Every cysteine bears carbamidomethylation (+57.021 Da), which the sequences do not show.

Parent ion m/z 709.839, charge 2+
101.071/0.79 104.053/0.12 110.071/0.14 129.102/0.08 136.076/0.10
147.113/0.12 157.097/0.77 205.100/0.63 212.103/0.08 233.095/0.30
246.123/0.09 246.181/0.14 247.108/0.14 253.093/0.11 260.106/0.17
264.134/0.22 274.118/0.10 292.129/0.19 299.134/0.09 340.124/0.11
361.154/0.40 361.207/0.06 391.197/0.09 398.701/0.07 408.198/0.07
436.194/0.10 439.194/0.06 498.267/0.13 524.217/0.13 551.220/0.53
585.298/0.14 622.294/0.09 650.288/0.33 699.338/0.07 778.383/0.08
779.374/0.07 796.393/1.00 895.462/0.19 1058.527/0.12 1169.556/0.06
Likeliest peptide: TMQYVPNSHDVK, confident, 99%
Modifications: none | Molecular formula: C61H95N17O20S | Cleavages seen: 10 of 11 | Order taken from the database: T1-M2
Fragment assignments: 101.071 -> immonium Q | 104.053 -> immonium M | 110.071 -> immonium H | 129.102 -> y1-H2O | 136.076 -> immonium Y | 147.113 -> y1 | 205.100 -> a2 | 212.103 -> int PN | 233.095 -> b2 | 246.181 -> y2 | 253.093 -> int HD | 260.106 -> int MQ | 264.134 -> int QY-CO | 292.129 -> int QY | 299.134 -> int PNS | 340.124 -> int SHD | 361.154 -> b3 | 361.207 -> y3 | 391.197 -> int QYV | 398.701 -> y7(2+) | 436.194 -> int PNSH | 439.194 -> int SHDV | 498.267 -> y4 | 524.217 -> b4 | 551.220 -> int PNSHD | 585.298 -> y5 | 650.288 -> int PNSHDV | 699.338 -> y6 | 778.383 -> y7-H2O | 779.374 -> y7-NH3 | 796.393 -> y7 | 895.462 -> y8 | 1058.527 -> y9 | 1169.556 -> y10-NH3

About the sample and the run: Sample species: Mus musculus. The sample: strain: CD1; material: plasma; extract: heparin-bound fraction; health: normal pancreas. Protease: trypsin. Note that the instrument was Q Exactive.